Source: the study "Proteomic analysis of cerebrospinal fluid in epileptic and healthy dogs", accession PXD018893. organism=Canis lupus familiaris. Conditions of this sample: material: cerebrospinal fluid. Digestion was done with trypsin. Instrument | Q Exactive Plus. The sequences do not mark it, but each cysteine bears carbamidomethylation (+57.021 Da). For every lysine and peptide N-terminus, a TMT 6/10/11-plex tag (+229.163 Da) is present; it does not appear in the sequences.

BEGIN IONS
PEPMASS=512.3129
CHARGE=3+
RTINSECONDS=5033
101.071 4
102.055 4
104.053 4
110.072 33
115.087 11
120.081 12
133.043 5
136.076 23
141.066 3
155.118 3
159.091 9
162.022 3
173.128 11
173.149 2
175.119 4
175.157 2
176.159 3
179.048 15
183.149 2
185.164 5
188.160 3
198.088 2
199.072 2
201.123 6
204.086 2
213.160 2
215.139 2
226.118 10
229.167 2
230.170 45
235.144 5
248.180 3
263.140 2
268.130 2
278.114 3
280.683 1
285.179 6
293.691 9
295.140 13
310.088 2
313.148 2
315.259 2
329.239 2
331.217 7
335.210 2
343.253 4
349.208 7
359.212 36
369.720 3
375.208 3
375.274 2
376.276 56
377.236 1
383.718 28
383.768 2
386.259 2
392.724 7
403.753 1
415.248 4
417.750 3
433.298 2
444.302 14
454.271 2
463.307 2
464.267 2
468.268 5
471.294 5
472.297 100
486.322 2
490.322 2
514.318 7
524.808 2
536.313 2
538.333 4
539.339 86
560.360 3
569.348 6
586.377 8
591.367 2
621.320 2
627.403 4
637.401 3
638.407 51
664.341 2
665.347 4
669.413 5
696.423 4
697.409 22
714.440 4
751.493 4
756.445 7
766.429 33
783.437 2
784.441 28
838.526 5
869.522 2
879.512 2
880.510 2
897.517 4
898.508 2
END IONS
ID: ELPQSIVYK, very high, 99%
Mods: only the fixed ones
Elemental formula: C66[13C]8H121N13[15N]2O19
Intensity explained: 67%
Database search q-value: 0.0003
From protein: EGF-containing fibulin-like extracellular matrix protein 1 (EFEMP1, A0A8I3NN27)
Residues: 413-421
Protein's organism: Canis lupus
Stretches of unproven order: none
Fragment matches:
  472.297 b2
  539.339 y2
  376.276 y1
  638.407 y3
  230.170 cleaved tag
  359.212 b1
  766.429 b5-H2O
  784.441 b5
  136.076 imm. Y
  697.409 b4
  444.302 a2
  295.140 int PQS-H2O
  173.128 int SI-CO
  226.118 int PQ
  756.445 a5
  331.217 a1
  569.348 b3
  201.123 int SI
  669.413 a4
  185.164 int IV-CO
  838.526 y5
  235.144 int VY-CO
  101.071 imm. Q
  897.517 b6
  751.493 y4
  102.055 imm. E
  880.510 b6-H2O isotope
  263.140 int VY
  879.512 b6-H2O
  213.160 int IV
  313.148 int PQS